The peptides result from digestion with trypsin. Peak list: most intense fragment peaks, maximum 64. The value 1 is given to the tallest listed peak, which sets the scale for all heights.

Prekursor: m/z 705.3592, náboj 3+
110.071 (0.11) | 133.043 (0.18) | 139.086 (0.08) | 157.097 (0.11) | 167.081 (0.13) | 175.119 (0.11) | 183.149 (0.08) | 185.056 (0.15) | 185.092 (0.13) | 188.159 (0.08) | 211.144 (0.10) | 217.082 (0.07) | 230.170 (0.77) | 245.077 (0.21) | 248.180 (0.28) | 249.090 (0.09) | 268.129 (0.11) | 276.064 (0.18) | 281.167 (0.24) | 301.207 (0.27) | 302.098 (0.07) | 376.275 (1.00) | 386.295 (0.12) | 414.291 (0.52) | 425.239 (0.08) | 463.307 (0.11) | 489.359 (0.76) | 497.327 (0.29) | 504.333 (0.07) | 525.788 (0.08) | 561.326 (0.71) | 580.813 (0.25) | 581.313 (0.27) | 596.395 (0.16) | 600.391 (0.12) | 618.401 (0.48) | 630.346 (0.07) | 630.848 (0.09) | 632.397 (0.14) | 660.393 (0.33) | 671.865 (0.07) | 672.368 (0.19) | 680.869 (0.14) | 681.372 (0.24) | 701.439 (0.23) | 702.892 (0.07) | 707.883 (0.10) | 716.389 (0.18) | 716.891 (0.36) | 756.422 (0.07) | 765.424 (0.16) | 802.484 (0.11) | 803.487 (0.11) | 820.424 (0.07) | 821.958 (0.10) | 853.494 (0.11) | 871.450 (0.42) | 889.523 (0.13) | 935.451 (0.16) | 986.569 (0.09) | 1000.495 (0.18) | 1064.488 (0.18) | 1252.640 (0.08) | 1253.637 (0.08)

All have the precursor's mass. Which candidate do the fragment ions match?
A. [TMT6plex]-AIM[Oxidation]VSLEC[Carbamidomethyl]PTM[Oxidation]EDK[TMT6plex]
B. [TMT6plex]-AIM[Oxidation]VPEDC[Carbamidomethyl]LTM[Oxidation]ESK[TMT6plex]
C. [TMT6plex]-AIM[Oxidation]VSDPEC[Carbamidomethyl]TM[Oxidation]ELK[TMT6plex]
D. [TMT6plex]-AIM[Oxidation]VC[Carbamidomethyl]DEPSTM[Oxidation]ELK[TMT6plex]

D, that is, [TMT6plex]-AIM[Oxidation]VC[Carbamidomethyl]DEPSTM[Oxidation]ELK[TMT6plex]. The counts of b and y ions that match are 5 for A, 6 for B, 8 for C and 11 for D.

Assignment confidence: 99%
Explained peaks: imm. C(cam) = 133.04 | internal PS-28 = 157.10 | internal PS-18 = 167.08 | internal PS = 185.09 | internal DE-28 = 217.08 | tag ion = 230.17 | internal DE = 245.08 | internal TM[Oxidation] = 249.09 | internal C[Carbamidomethyl]D = 276.06 | b1 = 301.21 | y1 = 376.28 | a2 = 386.30 | b2 = 414.29 | y2 = 489.36 | b3-64 = 497.33 | y7^2 = 525.79 | b3 = 561.33 | b4-64 = 596.40 | y3-18 = 600.39 | y3 = 618.40 | a4 = 632.40 | b4 = 660.39 | y4-64 = 701.44 | b5-64 = 756.42 | y5-64 = 802.48 | y5-64+i = 803.49 | b5 = 820.42 | b6-64 = 871.45 | y6-64 = 889.52 | b6 = 935.45 | y7-64 = 986.57 | b7-64 = 1000.50 | b7 = 1064.49